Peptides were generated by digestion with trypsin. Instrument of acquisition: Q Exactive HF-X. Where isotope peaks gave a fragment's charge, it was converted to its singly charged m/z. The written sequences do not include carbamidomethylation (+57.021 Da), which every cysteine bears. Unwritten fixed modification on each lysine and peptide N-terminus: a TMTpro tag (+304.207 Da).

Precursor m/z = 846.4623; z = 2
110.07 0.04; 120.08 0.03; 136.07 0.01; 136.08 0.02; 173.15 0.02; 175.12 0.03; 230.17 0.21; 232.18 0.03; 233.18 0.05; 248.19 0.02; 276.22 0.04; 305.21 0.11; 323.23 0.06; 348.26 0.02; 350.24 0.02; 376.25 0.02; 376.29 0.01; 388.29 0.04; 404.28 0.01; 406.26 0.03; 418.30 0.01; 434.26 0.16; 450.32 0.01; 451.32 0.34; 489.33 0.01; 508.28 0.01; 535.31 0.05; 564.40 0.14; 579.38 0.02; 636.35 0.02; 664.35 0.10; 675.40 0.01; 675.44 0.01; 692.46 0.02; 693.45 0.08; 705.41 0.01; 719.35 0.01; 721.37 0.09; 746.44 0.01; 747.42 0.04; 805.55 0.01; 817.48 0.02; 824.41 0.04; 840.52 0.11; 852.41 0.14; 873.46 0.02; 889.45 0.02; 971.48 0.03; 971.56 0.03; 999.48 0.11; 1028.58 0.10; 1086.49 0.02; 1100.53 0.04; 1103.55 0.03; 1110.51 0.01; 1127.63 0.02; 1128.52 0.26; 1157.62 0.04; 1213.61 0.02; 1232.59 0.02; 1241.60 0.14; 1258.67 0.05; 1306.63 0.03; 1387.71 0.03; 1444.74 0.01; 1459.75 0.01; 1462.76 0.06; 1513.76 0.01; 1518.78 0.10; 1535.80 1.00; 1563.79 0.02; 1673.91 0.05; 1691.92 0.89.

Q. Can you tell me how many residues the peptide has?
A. 9 residues in total.

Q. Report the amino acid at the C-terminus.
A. The residue is lysine (K).

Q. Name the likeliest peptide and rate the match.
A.
1) ETEGMFEIK, 99%

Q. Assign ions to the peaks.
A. [(120.08, "imm. F"), (305.21, "tag ion"), (406.26, "a1"), (434.26, "b1"), (451.32, "y1"), (535.31, "b2"), (564.40, "y2"), (636.35, "a3"), (664.35, "b3"), (675.44, "y3-H2O"), (693.45, "y3"), (721.37, "b4"), (824.41, "a5"), (840.52, "y4"), (852.41, "b5"), (971.48, "a6"), (971.56, "y5"), (999.48, "b6"), (1028.58, "y6"), (1100.53, "a7"), (1110.51, "b7-H2O"), (1128.52, "b7"), (1157.62, "y7"), (1213.61, "a8"), (1241.60, "b8"), (1258.67, "y8"), (1691.92, "precursor")]

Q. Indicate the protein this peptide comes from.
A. Titin (TTN, A0A9F5I8Y1), residues 18179 to 18187.

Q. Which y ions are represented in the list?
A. y1, y2, y3, y4, y5, y6, y7 and y8.

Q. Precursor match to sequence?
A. +0.2 ppm, based on a calculated m/z of 846.4621.

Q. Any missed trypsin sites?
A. Missed cleavages: none.